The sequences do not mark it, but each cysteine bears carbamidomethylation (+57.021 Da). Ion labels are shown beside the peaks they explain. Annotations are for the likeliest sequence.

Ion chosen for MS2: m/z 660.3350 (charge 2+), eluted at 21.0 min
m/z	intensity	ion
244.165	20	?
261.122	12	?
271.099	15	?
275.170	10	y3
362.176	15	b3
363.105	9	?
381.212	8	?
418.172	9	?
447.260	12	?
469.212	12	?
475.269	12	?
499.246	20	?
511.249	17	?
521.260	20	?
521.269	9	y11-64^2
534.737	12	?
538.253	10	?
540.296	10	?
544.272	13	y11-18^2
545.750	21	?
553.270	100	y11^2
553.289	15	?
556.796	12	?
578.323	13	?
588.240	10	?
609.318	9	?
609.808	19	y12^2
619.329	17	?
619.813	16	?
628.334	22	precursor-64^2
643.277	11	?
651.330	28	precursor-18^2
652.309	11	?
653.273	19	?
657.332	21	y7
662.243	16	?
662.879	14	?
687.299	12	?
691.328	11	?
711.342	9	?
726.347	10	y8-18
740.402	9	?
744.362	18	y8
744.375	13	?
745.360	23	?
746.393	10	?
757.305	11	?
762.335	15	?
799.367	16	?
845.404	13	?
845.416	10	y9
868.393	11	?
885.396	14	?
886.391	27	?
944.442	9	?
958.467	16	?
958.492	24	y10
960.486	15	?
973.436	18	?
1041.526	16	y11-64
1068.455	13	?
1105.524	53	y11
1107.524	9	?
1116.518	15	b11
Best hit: TIM[Oxidation]LTSTHSGAGK
Match probability: 99%
Mods: oxidation on M3
Chemical formula: C54H94N16O20S
Precursor error: +0.3 ppm
Cleavages seen: 8 of 12
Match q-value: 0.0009
Protein: DRTGG domain-containing protein (NEF87_001704, A0ABY6HSH7)
Observed mass: 1318.655 Da

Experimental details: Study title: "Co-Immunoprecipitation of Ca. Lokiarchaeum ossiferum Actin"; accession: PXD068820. Organism(s): Candidatus Lokiarchaeum ossiferum. Conditions of this sample: material: formaldehyde-crosslinked cell lysate; treatment: IgG beads (control); extract: immunoprecipitation, on-bead digest. The peptides result from digestion with trypsin. For these measurements the instrument was timsTOF HT.